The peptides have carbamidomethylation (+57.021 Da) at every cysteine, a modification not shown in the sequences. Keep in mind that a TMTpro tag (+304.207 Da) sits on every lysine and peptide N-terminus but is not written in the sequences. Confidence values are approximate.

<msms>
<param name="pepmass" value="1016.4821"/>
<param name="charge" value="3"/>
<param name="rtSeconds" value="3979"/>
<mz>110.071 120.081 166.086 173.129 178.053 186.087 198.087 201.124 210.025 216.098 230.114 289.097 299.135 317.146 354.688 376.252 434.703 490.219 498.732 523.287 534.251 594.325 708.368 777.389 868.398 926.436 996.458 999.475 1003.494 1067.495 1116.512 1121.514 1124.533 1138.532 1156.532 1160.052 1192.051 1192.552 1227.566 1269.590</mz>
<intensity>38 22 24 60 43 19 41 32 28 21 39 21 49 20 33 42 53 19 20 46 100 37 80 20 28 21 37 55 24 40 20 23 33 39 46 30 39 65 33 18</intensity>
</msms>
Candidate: AM[Oxidation]ANCQAAQGQYVHTGSSGAAATQSLF (90%)
Monoisotopic mass: 3046.4198 Da
Share of listed intensity explained: 44%
Bond coverage: 9 of 26
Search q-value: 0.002
Taxon: Mus musculus
Order taken from the database: Q9-L26
Annotated peaks: y1 (166.086), y24++ (1227.566), b1 (376.252), b2 (523.287), b3 (594.325), b4 (708.368), b5 (868.398), b6 (996.458), b7 (1067.495), b8 (1138.532), b7-CH4SO (1003.494), b8-NH3 (1121.514), int(SGA-H2O) (198.087), int(SGA) (216.098), int(TQS-H2O) (299.135), int(TQS) (317.146), Imm-H (110.071), Imm-F (120.081)

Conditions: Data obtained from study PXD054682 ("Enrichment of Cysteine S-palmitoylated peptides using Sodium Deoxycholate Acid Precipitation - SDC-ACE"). Species listed for the study: Acyrthosiphon pisum and Mus musculus. Conditions of this sample: material: tissue membrane protein fraction (pooled TMT mix of six tissues); tmt channels: kidney, heart, brain, liver, brown adipose tissue, white adipose tissue (2 replicates each), tissue mixture; extract: SDC-ACE enriched de-palmitoylated peptides; method: TMTpro labelling, high pH RP fractionation, Orbitrap Exploris 480, HCD; fraction: high pH fraction 04. The sample was digested using trypsin. Fragmentation mode: HCD.